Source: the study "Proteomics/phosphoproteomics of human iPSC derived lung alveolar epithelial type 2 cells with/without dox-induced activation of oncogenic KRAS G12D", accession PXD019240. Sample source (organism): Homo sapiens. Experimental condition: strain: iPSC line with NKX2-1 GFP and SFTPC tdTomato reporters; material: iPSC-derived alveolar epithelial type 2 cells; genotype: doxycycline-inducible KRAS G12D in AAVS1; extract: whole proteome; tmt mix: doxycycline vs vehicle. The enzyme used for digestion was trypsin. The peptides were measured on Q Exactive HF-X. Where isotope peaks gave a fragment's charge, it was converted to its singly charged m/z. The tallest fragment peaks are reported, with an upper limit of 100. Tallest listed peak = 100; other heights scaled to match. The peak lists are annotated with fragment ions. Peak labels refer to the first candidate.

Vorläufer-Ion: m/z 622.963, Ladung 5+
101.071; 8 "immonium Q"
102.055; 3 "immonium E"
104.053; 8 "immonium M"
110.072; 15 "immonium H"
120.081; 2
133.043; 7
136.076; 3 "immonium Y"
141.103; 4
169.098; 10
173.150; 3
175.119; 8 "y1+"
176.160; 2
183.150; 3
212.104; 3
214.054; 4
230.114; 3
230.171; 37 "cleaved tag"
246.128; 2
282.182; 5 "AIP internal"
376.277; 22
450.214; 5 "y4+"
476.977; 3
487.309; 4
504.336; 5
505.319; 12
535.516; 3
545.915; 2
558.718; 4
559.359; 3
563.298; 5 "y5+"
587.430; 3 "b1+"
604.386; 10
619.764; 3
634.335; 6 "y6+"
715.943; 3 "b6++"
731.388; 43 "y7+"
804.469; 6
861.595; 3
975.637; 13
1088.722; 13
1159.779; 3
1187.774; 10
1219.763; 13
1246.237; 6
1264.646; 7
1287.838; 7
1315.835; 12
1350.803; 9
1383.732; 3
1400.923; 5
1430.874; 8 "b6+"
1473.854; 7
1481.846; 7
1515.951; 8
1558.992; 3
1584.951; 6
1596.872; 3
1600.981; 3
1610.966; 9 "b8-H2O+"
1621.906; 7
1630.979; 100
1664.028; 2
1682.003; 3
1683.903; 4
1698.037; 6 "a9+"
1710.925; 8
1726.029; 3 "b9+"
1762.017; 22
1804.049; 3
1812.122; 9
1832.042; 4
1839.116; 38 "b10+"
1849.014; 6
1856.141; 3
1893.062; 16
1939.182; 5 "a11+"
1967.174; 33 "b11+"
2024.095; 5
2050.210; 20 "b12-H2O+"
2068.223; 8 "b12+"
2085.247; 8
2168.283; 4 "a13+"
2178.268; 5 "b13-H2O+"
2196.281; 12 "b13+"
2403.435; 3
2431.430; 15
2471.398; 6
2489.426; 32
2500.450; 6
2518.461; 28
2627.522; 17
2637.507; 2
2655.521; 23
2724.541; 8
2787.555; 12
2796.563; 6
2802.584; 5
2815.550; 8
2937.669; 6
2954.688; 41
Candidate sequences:
- (tmt)-K(tmt)HGYEK(tmt)PTPIQTQAIPAIMSGR (99%)
Mods: a TMT 6/10/11-plex tag on the N-terminus, a TMT 6/10/11-plex tag on K1 and a TMT 6/10/11-plex tag on K6; Molecular formula: C131[13C]12H235N34[15N]3O37S; Calculated monoisotopic mass: 3109.7679 Da; Matched intensity: 31%; Source protein: Probable ATP-dependent RNA helicase DDX46 (DDX46, Q7L014); Protein's organism: Homo sapiens